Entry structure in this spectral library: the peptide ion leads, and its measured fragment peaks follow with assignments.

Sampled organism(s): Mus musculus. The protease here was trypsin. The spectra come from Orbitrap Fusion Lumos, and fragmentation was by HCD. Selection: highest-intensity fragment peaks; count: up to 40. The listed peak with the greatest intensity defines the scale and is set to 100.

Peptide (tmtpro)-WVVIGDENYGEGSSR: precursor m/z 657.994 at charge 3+
mz: 110.071, int: 17; mz: 120.081, int: 14; mz: 136.076, int: 29, label: imm Y; mz: 152.057, int: 35; mz: 178.370, int: 16;
mz: 204.087, int: 12; mz: 226.118, int: 14; mz: 230.170, int: 12; mz: 244.093, int: 14, label: int(EN); mz: 245.077, int: 13, label: int(DE);
mz: 274.092, int: 15; mz: 305.214, int: 21, label: tag ion; mz: 331.124, int: 11, label: int(GEGS); mz: 344.701, int: 15; mz: 388.288, int: 14;
mz: 406.204, int: 26, label: y_4; mz: 451.320, int: 36; mz: 468.278, int: 28; mz: 491.293, int: 41, label: b_1; mz: 506.289, int: 14;
mz: 522.357, int: 11; mz: 565.362, int: 13; mz: 590.362, int: 93, label: b_2; mz: 592.268, int: 58, label: y_6; mz: 615.346, int: 24;
mz: 619.373, int: 14; mz: 688.394, int: 22; mz: 689.430, int: 100, label: b_3; mz: 706.404, int: 28; mz: 739.394, int: 30;
mz: 743.404, int: 52; mz: 755.331, int: 23, label: y_7; mz: 802.513, int: 18, label: b_4; mz: 805.473, int: 13; mz: 856.487, int: 13;
mz: 869.373, int: 24, label: y_8; mz: 998.415, int: 13, label: y_9; mz: 1153.438, int: 11, label: y_11-NH3; mz: 1170.462, int: 35, label: y_11; mz: 1283.545, int: 12, label: y_12
Confidence in the match: near certain, 99%

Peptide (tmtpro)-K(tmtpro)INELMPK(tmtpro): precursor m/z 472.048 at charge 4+
mz: 178.370, int: 4; mz: 199.107, int: 6; mz: 226.082, int: 3, label: int(NE-H2O); mz: 230.170, int: 6; mz: 244.093, int: 3, label: int(NE);
mz: 246.156, int: 5; mz: 274.690, int: 34, label: y_2^2; mz: 305.214, int: 11, label: tag ion; mz: 314.211, int: 4; mz: 315.119, int: 3;
mz: 316.186, int: 11; mz: 365.204, int: 6; mz: 365.234, int: 6; mz: 369.262, int: 19, label: b_1^2; mz: 374.236, int: 3;
mz: 388.288, int: 11; mz: 418.298, int: 3; mz: 422.266, int: 8; mz: 425.804, int: 16, label: b_2^2; mz: 451.320, int: 32, label: y_1;
mz: 461.304, int: 10; mz: 482.324, int: 3; mz: 482.825, int: 27, label: b_3^2; mz: 530.362, int: 9, label: y_2-H2O; mz: 532.848, int: 3;
mz: 533.349, int: 27; mz: 546.845, int: 12; mz: 547.346, int: 100, label: b_4^2; mz: 548.372, int: 65, label: y_2; mz: 589.891, int: 14;
mz: 603.387, int: 3; mz: 603.888, int: 30, label: b_5^2; mz: 627.414, int: 3; mz: 748.487, int: 3; mz: 786.473, int: 7;
mz: 788.475, int: 6; mz: 845.541, int: 3; mz: 933.548, int: 3; mz: 937.563, int: 3; mz: 938.565, int: 5
Confidence in the match: near certain, 99%

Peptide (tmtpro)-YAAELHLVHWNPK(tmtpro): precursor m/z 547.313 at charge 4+
mz: 110.071, int: 75, label: imm H; mz: 159.092, int: 87, label: imm W; mz: 178.371, int: 12; mz: 230.170, int: 10; mz: 237.135, int: 9, label: int(VH);
mz: 251.150, int: 11, label: int(LH); mz: 274.690, int: 50, label: y_2^2; mz: 284.103, int: 12; mz: 305.214, int: 29, label: tag ion; mz: 314.685, int: 27;
mz: 350.219, int: 13, label: int(HLV); mz: 360.696, int: 9; mz: 388.288, int: 33; mz: 392.743, int: 13; mz: 406.741, int: 29;
mz: 418.209, int: 15; mz: 418.298, int: 13; mz: 426.723, int: 16; mz: 434.257, int: 30; mz: 438.188, int: 10, label: int(HWN);
mz: 450.317, int: 11; mz: 451.320, int: 78, label: y_1; mz: 461.304, int: 12; mz: 468.278, int: 21, label: b_1; mz: 481.275, int: 11;
mz: 495.272, int: 100, label: b_6^2; mz: 539.315, int: 35, label: b_2; mz: 551.814, int: 76, label: b_7^2; mz: 601.348, int: 59, label: b_8^2; mz: 605.357, int: 9;
mz: 610.352, int: 31, label: b_3; mz: 655.880, int: 18; mz: 662.415, int: 19, label: y_3; mz: 669.878, int: 39, label: b_9^2; mz: 675.414, int: 37;
mz: 739.394, int: 74, label: b_4; mz: 852.477, int: 59, label: b_5; mz: 989.535, int: 10, label: b_6; mz: 1102.620, int: 9, label: b_7; mz: 1201.687, int: 12, label: b_8
Confidence in the match: near certain, 99%